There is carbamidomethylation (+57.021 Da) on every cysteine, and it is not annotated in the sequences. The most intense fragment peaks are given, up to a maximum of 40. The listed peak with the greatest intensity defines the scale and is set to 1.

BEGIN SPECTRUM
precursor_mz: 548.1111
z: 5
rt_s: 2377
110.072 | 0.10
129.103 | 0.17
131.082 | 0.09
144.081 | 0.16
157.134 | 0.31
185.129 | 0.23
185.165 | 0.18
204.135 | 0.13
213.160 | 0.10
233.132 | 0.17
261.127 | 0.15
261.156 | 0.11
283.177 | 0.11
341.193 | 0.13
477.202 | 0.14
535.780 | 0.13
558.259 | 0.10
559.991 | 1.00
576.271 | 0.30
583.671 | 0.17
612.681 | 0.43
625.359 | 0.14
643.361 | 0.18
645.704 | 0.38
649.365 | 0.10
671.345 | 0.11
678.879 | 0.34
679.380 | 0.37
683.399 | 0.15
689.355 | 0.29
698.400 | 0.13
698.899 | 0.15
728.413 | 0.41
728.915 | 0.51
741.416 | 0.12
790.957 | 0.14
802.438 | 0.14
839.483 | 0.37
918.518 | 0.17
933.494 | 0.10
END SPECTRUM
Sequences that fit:
1. M(ox)LSEVLLVSAPGKVILHGEHAVVHGK 0.99
Modified residues: oxidation on M1
Elemental formula: C123H206N34O34S
Intensity explained: 66%
Bonds covered: 14 of 25
Taxon: Homo sapiens
Order not fixed by the main ion series: M1-L2, S3-E4, G12-K13, V14-L16, G18-V23, G25-K26
Fragment matches:
- y2, 204.135
- y3, 341.193
- y9, 933.494
- y10++, 535.780
- y13++, 698.400
- y15++, 790.957
- y16++, 839.483
- y16+++, 559.991
- y17+++, 583.671
- y18++, 918.518
- y18+++, 612.681
- y19+++, 645.704
- y20+++, 683.399
- b2, 261.127
- b4, 477.202
- b5, 576.271
- b6, 689.355
- b7, 802.438
- y1-H2O, 129.103
- b5-H2O, 558.259
- b6-CH4SO, 625.359
- b6-H2O, 671.345
- a2, 233.132
- int(VL-CO), 185.165
- int(VL), 213.160
- int(PGK), 283.177
- imm. H, 110.072
- y13++ 13C, 698.899

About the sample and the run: Source species: Homo sapiens. The proteins underwent trypsin digestion. For these spectra the fragmentation method was HCD.